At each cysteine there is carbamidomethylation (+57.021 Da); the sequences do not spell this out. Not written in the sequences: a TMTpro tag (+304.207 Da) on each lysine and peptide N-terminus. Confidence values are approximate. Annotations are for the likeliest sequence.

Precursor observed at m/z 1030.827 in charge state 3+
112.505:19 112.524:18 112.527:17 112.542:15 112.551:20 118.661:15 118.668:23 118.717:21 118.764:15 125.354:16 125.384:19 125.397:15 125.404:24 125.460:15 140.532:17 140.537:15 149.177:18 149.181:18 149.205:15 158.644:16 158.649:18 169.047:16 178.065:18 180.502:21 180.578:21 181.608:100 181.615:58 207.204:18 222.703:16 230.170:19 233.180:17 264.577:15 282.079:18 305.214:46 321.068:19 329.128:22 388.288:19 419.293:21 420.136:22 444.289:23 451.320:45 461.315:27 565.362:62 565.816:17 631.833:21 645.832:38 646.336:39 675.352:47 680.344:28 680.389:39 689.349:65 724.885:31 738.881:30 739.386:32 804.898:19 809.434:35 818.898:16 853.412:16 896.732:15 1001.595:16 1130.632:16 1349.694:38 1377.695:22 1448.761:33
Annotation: y1 at 451.320, y2 at 565.362, y3 at 680.389, y4 at 809.434, b1 at 461.315, b7 at 1130.632, b7(2+) at 565.816, b8(2+) at 645.832, b9 at 1377.695, b9(2+) at 689.349, b10(2+) at 738.881, b11(2+) at 818.898, b9-H2O(2+) at 680.344, a9 at 1349.694, internal VCC at 420.136, intact tag at 305.214, b8(2+)+i at 646.336, b10(2+)+i at 739.386
Top hit: RPIGSWECSVCCVSNNAEDNK
P(correct): 0.99
Modified residues: only the fixed ones
Elemental formula: C115[13C]14H206N34[15N]4O43S3
Intensity explained: 38%
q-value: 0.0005
Source protein: Nuclear pore complex protein Nup153 (NUP153, P49790)
Measured neutral mass: 3089.459 Da

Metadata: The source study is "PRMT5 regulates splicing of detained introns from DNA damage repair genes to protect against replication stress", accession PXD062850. Sample species: Homo sapiens. Conditions of this sample: material: Merkel cell carcinoma cells. The proteins had been digested by trypsin. Peptides were fragmented with HCD and the spectra were recorded on Orbitrap Eclipse.